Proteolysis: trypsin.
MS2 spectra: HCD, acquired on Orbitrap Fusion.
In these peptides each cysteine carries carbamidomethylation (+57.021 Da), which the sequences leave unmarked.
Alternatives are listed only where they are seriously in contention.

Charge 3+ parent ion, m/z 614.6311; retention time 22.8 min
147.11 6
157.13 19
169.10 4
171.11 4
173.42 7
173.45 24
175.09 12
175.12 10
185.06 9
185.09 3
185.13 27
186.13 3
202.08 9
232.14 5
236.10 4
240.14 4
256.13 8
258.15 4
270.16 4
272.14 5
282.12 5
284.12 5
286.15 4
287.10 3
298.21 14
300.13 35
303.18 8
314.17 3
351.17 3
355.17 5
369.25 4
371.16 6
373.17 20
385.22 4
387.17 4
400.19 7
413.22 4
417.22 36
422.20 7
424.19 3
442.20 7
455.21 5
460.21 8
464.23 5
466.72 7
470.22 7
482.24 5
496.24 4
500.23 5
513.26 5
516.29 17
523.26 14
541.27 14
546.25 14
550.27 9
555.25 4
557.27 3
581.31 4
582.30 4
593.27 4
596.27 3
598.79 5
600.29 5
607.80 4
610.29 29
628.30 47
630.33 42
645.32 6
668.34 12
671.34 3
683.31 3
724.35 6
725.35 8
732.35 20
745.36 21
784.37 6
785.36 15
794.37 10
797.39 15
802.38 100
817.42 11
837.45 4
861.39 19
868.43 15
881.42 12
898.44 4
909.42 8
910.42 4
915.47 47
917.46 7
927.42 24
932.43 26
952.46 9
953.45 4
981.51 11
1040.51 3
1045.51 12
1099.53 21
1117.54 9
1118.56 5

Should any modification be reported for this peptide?
Yes - oxidation on W8.

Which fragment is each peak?
175.12 = y1 +R, 232.14 = y2 +G, 303.18 = y3 +A, 417.22 = y4 +N, 516.29 = y5 +V, 630.33 = y6 +N, 745.36 = y7 +D, 802.38 = y8 +G, 915.47 = y9 +L, 1117.54 = y10 +W[+15.9949], 607.80 = y11^2 +P, 258.15 = b2 +KE, 373.17 = b3 +D, 470.22 = b4 +P, 541.27 = b5 +A, 628.30 = b6 +S, 725.35 = b7 +P, 927.42 = b8 +W[+15.9949], 1040.51 = b9 +L, 286.15 = y3-17, 400.19 = y4-17, 784.37 = y8-18, 785.36 = y8-17, 898.44 = y9-17, 1099.53 = y10-18, 550.27 = y10-18^2, 598.79 = y11-18^2, 240.14 = b2-18, 523.26 = b5-18, 610.29 = b6-18, 909.42 = b8-18, 455.21 = b8-18^2, 169.10 = internal PA, 171.11 = internal LG, 185.09 = internal SP, 256.13 = internal PAS, 284.12 = internal DPA, 287.10 = internal GDN, 300.13 = internal PW[+15.9949], 371.16 = internal DPAS, 387.17 = internal SPW[+15.9949], 413.22 = internal PW[+15.9949]L, 555.25 = internal PASPW[+15.9949], 668.34 = internal PASPW[+15.9949]L

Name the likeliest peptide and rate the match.
KEDPASPW[+15.9949]LGDNVNAGR (confidence 90%)

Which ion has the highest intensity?
m/z 802.38 represents y8, namely the last 8 residues (GDNVNAGR), charge 1+.

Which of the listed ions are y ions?
y1, y2, y3, y4, y5, y6, y7, y8, y9, y10 and y11.

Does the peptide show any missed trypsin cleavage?
The enzyme failed to cut after K1, giving a count of 1.